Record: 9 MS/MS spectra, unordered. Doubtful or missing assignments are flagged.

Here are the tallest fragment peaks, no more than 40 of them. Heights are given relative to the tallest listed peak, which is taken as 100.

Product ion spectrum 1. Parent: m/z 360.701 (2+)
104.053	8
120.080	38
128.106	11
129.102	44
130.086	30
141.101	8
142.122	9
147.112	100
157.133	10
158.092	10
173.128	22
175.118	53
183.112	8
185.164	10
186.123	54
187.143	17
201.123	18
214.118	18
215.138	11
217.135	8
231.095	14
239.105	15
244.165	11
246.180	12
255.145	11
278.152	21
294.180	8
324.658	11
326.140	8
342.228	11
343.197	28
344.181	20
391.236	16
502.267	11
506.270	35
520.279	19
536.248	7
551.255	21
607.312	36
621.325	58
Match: no reliable match

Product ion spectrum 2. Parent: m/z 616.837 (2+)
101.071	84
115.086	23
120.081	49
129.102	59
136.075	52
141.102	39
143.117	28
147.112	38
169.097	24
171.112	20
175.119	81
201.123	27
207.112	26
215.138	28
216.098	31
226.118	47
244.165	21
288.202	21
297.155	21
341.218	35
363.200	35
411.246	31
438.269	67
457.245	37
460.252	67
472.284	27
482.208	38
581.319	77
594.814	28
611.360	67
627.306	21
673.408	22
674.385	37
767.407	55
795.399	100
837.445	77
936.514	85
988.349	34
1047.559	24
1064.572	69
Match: PQVAYRETIR
Confidence in the match: 0.80
Labelled peaks:
101.071  immonium Q
136.075  immonium Y
175.119  y1
226.118  b2
288.202  y2

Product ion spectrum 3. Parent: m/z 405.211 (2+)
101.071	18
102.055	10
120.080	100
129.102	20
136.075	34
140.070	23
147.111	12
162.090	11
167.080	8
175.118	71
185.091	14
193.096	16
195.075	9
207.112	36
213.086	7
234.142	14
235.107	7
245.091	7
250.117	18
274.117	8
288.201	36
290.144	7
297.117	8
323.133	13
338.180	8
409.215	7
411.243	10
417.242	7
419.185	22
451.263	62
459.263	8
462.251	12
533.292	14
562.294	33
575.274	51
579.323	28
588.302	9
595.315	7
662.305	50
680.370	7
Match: ESAALYR
Confidence in the match: 0.50
Labelled peaks:
102.055  a1
136.075  immonium Y
175.118  y1
338.180  y2
451.263  y3
680.370  y6

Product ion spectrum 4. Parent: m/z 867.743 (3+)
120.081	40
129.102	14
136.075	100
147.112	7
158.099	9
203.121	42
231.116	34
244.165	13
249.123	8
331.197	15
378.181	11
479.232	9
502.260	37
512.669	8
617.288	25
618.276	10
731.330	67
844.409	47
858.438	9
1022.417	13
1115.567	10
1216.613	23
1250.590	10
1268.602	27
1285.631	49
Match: no peptide assigned

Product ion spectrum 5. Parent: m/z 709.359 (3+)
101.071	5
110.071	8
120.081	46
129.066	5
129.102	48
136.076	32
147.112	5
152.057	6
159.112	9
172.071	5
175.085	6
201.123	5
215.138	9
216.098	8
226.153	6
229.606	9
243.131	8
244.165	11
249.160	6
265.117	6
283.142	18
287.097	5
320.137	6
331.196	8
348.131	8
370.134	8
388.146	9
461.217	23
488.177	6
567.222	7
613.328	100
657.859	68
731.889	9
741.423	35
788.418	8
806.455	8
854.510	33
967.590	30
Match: no confident match

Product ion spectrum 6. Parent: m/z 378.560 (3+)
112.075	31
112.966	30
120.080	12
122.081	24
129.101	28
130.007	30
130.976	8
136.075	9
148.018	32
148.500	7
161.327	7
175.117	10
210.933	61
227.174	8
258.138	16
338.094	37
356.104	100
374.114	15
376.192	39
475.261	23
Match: no reliable match

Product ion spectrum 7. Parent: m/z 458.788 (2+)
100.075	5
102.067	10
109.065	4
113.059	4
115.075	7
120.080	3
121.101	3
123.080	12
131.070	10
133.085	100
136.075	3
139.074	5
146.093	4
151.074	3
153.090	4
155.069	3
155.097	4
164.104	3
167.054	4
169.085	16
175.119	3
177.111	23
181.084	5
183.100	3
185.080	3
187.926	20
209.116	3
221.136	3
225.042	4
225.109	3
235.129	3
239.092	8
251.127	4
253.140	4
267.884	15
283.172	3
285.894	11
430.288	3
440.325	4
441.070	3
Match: unknown

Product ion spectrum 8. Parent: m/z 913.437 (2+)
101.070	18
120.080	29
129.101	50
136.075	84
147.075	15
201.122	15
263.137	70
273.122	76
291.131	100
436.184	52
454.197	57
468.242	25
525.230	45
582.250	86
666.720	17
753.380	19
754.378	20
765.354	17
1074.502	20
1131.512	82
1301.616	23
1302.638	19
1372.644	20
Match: not identified

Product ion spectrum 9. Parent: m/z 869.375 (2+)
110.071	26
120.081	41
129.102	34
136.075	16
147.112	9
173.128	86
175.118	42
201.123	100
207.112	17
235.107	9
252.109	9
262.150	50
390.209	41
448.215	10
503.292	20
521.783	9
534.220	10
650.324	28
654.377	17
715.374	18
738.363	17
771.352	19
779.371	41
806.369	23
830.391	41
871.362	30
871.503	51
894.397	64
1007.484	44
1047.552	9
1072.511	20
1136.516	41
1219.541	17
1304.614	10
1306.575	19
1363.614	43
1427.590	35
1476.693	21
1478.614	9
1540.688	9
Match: unassigned

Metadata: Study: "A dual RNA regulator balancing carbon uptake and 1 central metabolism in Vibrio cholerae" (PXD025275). Derived from Vibrio cholerae O1 biovar El Tor str. N16961. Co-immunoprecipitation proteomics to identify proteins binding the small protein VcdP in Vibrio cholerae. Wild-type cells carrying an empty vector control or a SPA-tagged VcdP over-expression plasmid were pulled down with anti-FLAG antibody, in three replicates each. Experimental condition: material: cell lysate immunoprecipitate; genotype: wild type with empty vector control; treatment: anti-FLAG pull-down; medium: LB; time: mid-log phase. The proteins had been digested by trypsin. Instrument = Q Exactive Plus; fragmentation = HCD.